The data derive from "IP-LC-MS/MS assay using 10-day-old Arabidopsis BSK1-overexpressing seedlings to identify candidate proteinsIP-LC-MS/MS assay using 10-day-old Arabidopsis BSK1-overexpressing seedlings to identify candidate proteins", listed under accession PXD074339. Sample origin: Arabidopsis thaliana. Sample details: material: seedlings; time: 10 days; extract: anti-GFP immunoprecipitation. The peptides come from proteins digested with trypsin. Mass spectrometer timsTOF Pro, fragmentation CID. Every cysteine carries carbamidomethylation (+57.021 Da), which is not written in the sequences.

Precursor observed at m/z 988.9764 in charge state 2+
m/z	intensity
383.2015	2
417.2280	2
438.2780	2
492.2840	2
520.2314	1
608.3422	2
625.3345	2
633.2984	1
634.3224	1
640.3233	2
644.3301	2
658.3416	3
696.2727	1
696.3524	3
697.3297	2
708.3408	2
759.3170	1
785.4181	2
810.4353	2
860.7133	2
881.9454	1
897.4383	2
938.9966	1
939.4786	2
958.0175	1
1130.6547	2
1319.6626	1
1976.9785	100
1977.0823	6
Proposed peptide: TLGEWAGLCKIDSEGNAR - 0.60 / something else - 0.40
Peak assignments: {"y4": 417.2280, "y6": 633.2984, "b7-H2O": 697.3297, "y12": 1319.6626}